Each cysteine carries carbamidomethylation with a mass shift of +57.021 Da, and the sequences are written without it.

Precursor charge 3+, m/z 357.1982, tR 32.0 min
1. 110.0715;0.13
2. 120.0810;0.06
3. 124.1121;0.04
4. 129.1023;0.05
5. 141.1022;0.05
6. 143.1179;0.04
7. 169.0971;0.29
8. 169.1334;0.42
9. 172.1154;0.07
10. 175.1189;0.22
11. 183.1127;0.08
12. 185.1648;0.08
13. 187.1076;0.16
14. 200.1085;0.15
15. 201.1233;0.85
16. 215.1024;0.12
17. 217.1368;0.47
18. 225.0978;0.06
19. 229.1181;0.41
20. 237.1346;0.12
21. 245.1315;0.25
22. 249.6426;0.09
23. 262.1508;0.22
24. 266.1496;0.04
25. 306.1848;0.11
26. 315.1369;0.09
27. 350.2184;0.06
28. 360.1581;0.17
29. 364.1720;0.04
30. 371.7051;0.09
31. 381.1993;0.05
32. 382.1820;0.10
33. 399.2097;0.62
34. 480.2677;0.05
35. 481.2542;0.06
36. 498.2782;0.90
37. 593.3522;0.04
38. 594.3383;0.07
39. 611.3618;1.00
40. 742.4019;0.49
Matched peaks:
110.07  Imm-H
175.12  y1
187.11  a2
200.11  y3++
201.12  int(DL-CO)
215.10  b2
217.14  int(LM-CO)
225.10  int(HS)
229.12  int(DL)
237.13  int(VH)
245.13  int(LM)
249.64  y4++
262.15  y2
306.18  y5++
350.22  int(LVH)
360.16  int(DLM)
371.71  y6++
381.20  y3-H2O
382.18  y3-NH3
399.21  y3
480.27  y4-H2O
481.25  y4-NH3
498.28  y4
593.35  y5-H2O
594.34  y5-NH3
611.36  y5
742.40  y6
Peptide matches:
1. VDLMLVHSR	99%
Formula: C46H80N14O13S
Monoisotopic mass: 1068.5750 Da
Mass error: -2.1 ppm
Explained intensity: 84%
Bond coverage: 7 of 8
Organism: Homo sapiens
Measured neutral mass: 1068.573 Da
Order not fixed by the main ion series: V1-D2

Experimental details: Sample: Homo sapiens. Fragmentation was carried out by HCD.